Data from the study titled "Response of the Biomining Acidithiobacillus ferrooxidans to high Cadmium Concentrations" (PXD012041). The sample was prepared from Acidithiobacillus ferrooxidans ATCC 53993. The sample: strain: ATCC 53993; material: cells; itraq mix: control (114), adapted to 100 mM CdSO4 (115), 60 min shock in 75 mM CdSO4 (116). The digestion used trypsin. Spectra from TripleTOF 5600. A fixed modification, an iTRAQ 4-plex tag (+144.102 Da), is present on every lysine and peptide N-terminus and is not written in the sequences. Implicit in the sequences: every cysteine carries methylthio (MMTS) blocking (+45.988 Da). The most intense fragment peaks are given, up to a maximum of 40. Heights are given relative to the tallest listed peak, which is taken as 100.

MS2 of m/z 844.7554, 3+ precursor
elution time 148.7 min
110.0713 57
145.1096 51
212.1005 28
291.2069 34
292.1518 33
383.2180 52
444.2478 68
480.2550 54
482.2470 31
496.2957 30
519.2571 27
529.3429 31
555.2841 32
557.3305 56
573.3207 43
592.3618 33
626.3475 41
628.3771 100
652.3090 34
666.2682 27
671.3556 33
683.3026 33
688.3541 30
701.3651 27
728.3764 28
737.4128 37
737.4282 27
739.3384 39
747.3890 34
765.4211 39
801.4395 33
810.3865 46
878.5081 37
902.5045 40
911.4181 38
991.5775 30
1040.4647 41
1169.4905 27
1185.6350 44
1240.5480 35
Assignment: ELGIAHLLATEAEETASGDFTGR (99%)
Modifications: only the fixed ones; Theoretical neutral mass: 2531.2625 Da; Mass error: -7.2 ppm; Share of listed intensity explained: 45%; Taxon: Acidithiobacillus ferrooxidans
Ions assigned:
ion	m/z
imm. H	110.07
intact tag	145.11
b(6)^2	383.22
y(4)	480.26
a(4)	529.34
b(4)	557.33
b(5)	628.38
y(6)	652.31
y(7)	739.34
y(8)	810.39
b(7)	878.51
y(9)	911.42
y(10)	1040.46
y(11)	1169.49
y(12)	1240.55